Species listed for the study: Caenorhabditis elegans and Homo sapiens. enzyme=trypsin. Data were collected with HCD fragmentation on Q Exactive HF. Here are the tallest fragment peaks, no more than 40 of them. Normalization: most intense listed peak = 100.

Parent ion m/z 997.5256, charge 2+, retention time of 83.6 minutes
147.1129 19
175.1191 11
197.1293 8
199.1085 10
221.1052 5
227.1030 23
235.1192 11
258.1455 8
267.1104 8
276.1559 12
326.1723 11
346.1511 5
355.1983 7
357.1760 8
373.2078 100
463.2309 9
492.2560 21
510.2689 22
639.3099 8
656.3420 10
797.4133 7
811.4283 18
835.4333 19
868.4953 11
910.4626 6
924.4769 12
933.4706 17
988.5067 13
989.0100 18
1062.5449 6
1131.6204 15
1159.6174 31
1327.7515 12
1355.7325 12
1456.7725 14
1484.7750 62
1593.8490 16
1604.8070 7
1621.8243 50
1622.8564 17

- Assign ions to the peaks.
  [(147.11, "y1 +K"), (276.16, "y2 +E"), (373.21, "y3 +P"), (510.27, "y4 +H"), (639.31, "y5 +E"), (835.43, "y7 +PV"), (656.34, "b5"), (868.50, "b7 +LV"), (1159.62, "b9 +QY"), (1355.73, "b11 +PV"), (1484.78, "b12 +E"), (1621.82, "b13 +H"), (811.43, "b13²⁺"), (924.48, "b15²⁺ +PE"), (258.15, "y2-H2O"), (355.20, "y3-H2O"), (492.26, "y4-H2O"), (910.46, "y15-H2O²⁺"), (1604.81, "b13-NH3"), (1131.62, "a9"), (1593.85, "a13"), (988.51, "p-H2O²⁺"), (989.01, "p-NH3²⁺"), (197.13, "int PV"), (199.11, "int PE-CO"), (227.10, "int PE"), (235.12, "int HP"), (267.11, "int EH"), (326.17, "int PVE"), (463.23, "int PVEH")]

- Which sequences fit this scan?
  RELQELVQYPVEHPEK
Confidence in the match: 99%

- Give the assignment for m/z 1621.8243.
  That peak, m/z 1621.8243, is b13: the first 13 residues (RELQELVQYPVEH), charge 1+.